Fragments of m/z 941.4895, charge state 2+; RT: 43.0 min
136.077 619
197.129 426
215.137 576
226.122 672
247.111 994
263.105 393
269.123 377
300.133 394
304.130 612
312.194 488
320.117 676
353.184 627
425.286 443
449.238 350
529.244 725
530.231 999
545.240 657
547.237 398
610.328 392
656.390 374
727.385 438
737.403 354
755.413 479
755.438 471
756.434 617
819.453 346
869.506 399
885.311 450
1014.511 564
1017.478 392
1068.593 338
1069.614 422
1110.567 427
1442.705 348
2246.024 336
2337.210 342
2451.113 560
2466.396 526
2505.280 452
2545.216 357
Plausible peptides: {"TPLLMQALPM[+15.9949]GALPQGPM": 0.70, "TPLLMQALPMGALPQGPM[+15.9949]": 0.15}
Protein: HLA class II histocompatibility antigen gamma chain (CD74, P04233)
Taxon: Homo sapiens
Ions assigned (top candidate): 247.111 [y2], 304.130 [y3], 312.194 [b3], 425.286 [b4], 529.244 [y5], 737.403 [b7-H2O], 755.413 [b7], 1014.511 [y10], 1110.567 [y11-NH3]

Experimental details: The sample was taken from Homo sapiens. Conditions of this sample: run type: fraction series; strain: IHW09013; material: HLA-homozygous B lymphoblastoid cells; medium: RPMI with 15% fetal bovine serum and sodium pyruvate; extract: HLA-DQ-bound peptides (SPVL3 antibody affinity eluate); fraction: RP-HPLC fraction 27. Enzyme: none (no digestion step). Instrument | TripleTOF 5600.